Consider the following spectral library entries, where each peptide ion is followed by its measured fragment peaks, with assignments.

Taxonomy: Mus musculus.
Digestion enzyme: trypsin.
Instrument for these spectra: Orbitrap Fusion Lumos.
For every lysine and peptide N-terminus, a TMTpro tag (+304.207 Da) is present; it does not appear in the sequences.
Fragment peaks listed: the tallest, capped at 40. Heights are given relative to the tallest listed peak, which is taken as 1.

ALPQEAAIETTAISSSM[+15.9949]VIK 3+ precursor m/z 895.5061
BEGIN PEAKS
> 185.09,0.039
> 185.13,0.026 int AI
> 226.12,0.044 int PQ
> 230.17,0.035
> 243.13,0.051 int IE
> 278.11,0.025
> 296.12,0.027
> 305.21,0.038 intact tag
> 314.13,0.026
> 355.16,0.086 int PQE
> 376.25,0.092 b1
> 385.17,0.025
> 426.20,0.039 int PQEA
> 451.32,0.510 y1
> 489.33,0.438 b2
> 564.40,0.413 y2
> 585.80,0.026
> 663.47,0.168 y3
> 714.44,0.155 b4
> 746.51,0.048 y4-CH4SO
> 810.50,0.045 y4
> 833.54,0.083 y5-CH4SO
> 843.49,0.639 b5
> 889.83,0.024 parent-NH3+++
> 897.54,0.077 y5
> 914.52,0.831 b6
> 920.57,0.084 y6-CH4SO
> 984.57,0.092 y6
> 985.56,1.000 b7
> 1007.60,0.166 y7-CH4SO
> 1071.60,0.175 y7
> 1098.64,0.388 b8
> 1120.69,0.052 y8-CH4SO
> 1184.68,0.068 y8
> 1227.68,0.152 b9
> 1255.72,0.028 y9
> 1328.73,0.046 b10
> 1393.76,0.106
> 1411.77,0.074 b11-H2O
> 1482.81,0.076 b12-H2O
END PEAKS
Estimated confidence: secure, 99%

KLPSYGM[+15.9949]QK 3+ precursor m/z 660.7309
BEGIN PEAKS
> 110.07,0.160
> 175.12,0.319
> 230.17,0.436
> 305.21,0.398 intact tag
> 323.23,0.368
> 331.22,0.281
> 388.29,0.241
> 411.81,0.167
> 434.26,0.314
> 436.74,0.150
> 451.32,1.000 y1
> 509.76,0.135
> 531.52,0.142
> 543.97,0.154
> 561.37,0.142 y2-H2O
> 562.35,0.345 y2-NH3
> 579.38,0.608 y2
> 605.39,0.287
> 611.33,0.287
> 650.42,0.134
> 719.44,0.217 y4-CH4SO
> 737.45,0.153
> 737.52,0.506 b1
> 850.60,0.492 b2
> 878.03,0.225
> 1066.59,0.651 y7-CH4SO
> 1130.59,0.206 y7
> 1169.76,0.208
> 1320.83,0.223
> 1492.83,0.592
> 1546.73,0.248
> 1593.90,0.177
> 1595.91,0.233
> 1601.93,0.203
> 1605.95,0.208
> 1675.99,0.150
> 1756.05,0.617
> 1820.05,0.173
> 1824.05,0.173
> 1916.18,0.950
END PEAKS
Estimated confidence: secure, 99%

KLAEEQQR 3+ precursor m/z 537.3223
BEGIN PEAKS
> 175.12,0.228 y1
> 228.10,0.055
> 230.17,0.186
> 286.15,0.046 y2-NH3
> 305.21,0.212 intact tag
> 323.22,0.069
> 369.26,0.080 b1++
> 388.29,0.090
> 392.25,0.046
> 431.24,0.147 y3
> 451.32,0.696
> 493.29,0.505
> 505.34,0.046
> 534.36,0.437
> 560.28,0.193 y4
> 598.35,0.251
> 626.31,0.069
> 689.32,0.055 y5
> 724.91,0.409
> 760.36,0.119 y6
> 778.39,0.119
> 817.40,0.083
> 828.46,0.104
> 835.41,0.291
> 850.60,0.067 b2
> 873.44,0.182 y7
> 921.64,0.115 b3
> 1050.68,0.160 b4
> 1151.74,0.047
> 1179.72,0.168 b5
> 1287.68,0.220
> 1289.68,0.335
> 1295.70,0.322
> 1299.72,0.399
> 1305.74,0.048
> 1323.69,0.064
> 1380.79,0.080
> 1432.79,0.099
> 1449.82,1.000
> 1512.79,0.045
END PEAKS
Estimated confidence: secure, 99%

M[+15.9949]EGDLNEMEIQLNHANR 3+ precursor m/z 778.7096
BEGIN PEAKS
> 110.07,0.073 H immonium
> 175.12,0.123 y1
> 226.08,0.079 int NE-H2O
> 228.13,0.078 int LN
> 233.09,0.063 int EM-CO
> 242.15,0.070 int IQ
> 244.09,0.177 int NE
> 261.09,0.104 int EM
> 289.16,0.085 y2
> 305.21,0.062 intact tag
> 360.20,0.182 y3
> 388.25,0.076
> 452.25,0.155 b1
> 497.26,0.215 y4
> 581.29,0.106 b2
> 594.27,0.106 y5-NH3
> 611.30,0.414 y5
> 638.31,0.083 b3
> 689.34,0.465 b4-CH4SO
> 724.38,0.472 y6
> 753.34,1.000 b4
> 802.43,0.216 b5-CH4SO
> 834.43,0.149
> 835.42,0.176 y7-NH3
> 852.44,0.618 y7
> 866.42,0.377 b5
> 916.47,0.182 b6-CH4SO
> 948.50,0.071 y8-NH3
> 965.52,0.508 y8
> 980.47,0.207 b6
> 1045.51,0.325 b7-CH4SO
> 1076.56,0.072 y9-H2O
> 1094.57,0.483 y9
> 1109.51,0.680 b7
> 1208.58,0.062 y10-NH3
> 1225.61,0.298 y10
> 1305.59,0.113 b9-CH4SO
> 1354.65,0.123 y11
> 1369.59,0.135 b9
> 1468.69,0.099 y12
END PEAKS
Estimated confidence: secure, 99%

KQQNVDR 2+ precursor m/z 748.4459
BEGIN PEAKS
> 112.09,0.030 R-NH3 immonium
> 158.09,0.051 y1-NH3
> 175.12,0.746 y1
> 230.17,0.187
> 232.18,0.037
> 233.18,0.076
> 273.12,0.045 y2-NH3
> 276.17,0.051
> 290.15,0.050 y2
> 305.21,0.074 intact tag
> 322.24,0.031
> 388.29,0.037
> 389.21,0.051 y3
> 486.23,0.091 y4-NH3
> 503.26,0.087 y4
> 631.32,0.073 y5
> 731.37,0.059
> 737.52,0.103 b1
> 739.44,0.041 parent-H2O++
> 742.35,0.033 y6-NH3
> 759.37,0.088 y6
> 865.58,0.048 b2
> 993.63,0.044 b3
> 1107.68,0.088 b4
> 1160.64,0.076
> 1161.64,0.153
> 1164.64,0.101
> 1191.67,0.060
> 1206.74,0.041 b5
> 1248.70,0.056
> 1263.71,0.062
> 1266.72,0.138
> 1317.73,0.143
> 1321.75,0.237
> 1321.77,0.097 b6
> 1334.75,0.492
> 1335.75,1.000
> 1363.74,0.049
> 1435.85,0.052
> 1478.86,0.214
END PEAKS
Estimated confidence: secure, 99%